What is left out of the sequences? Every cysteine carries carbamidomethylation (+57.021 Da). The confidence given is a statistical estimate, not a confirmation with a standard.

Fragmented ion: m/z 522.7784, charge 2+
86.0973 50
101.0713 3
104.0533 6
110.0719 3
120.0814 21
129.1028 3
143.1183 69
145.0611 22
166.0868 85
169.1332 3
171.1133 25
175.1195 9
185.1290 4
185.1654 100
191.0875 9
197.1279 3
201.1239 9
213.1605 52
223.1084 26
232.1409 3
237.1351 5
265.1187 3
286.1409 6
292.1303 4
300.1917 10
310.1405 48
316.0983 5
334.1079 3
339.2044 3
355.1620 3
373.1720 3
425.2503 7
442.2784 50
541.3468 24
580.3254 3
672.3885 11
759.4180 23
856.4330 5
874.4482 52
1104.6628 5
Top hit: AVDSMVPIGR [99%]
Modifications: none
Molecular formula: C44H77N13O14S
Mass error: -1.1 ppm
Intensity explained: 46%
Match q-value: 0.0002
From protein: ATP synthase subunit alpha (atpA, A0ABY3Z0A8)
Residues: 156-165
Taxon: Streptomyces rimosus
Fragment matches: 175.1195 [y1 +R], 232.1409 [y2 +G], 442.2784 [y4 +PI], 541.3468 [y5 +V], 672.3885 [y6 +M], 759.4180 [y7 +S], 874.4482 [y8 +D], 171.1133 [b2 +AV], 286.1409 [b3 +D], 373.1720 [b4 +S], 425.2503 [y4-NH3], 856.4330 [y8-H2O], 355.1620 [b4-H2O], 143.1183 [a2], 169.1332 [int VP-CO], 197.1279 [int VP], 316.0983 [int DSM-H2O], 334.1079 [int DSM], 86.0973 [imm(L/I)], 104.0533 [imm(M)]

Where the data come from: Species: Streptomyces rimosus subsp. rimosus. The sample: material: cells. Protease used: trypsin. The peptides were measured on Q Exactive HF. Peaks come from MaxQuant's processed lists, in which most multiply charged fragments are given as 1+.